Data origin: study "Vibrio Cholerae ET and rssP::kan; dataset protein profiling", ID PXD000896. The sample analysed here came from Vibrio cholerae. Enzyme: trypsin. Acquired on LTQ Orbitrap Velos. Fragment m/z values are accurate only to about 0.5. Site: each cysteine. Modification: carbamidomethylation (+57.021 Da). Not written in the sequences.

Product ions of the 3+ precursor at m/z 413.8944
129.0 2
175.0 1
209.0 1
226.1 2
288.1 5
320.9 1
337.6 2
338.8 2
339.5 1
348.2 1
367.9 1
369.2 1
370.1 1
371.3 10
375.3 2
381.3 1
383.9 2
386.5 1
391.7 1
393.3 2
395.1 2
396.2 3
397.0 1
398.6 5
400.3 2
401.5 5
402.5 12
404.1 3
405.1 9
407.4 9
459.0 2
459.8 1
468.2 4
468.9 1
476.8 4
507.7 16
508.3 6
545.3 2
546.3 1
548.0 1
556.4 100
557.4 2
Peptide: KPPKDEQELR (0.99)
PTMs: none; Calculated monoisotopic mass: 1238.6619 Da; Mass error: -0.4 ppm; Bonds covered: 4 of 9; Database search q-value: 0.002; Protein: Thiol:disulfide interchange protein DsbA (dsbA, P32557); Position in protein: 117-126; Taxon: Vibrio cholerae
Fragment matches:
288.1  y2
395.1  y6++
507.7  y8++
556.4  y9++
371.3  y9+++
476.8  b8++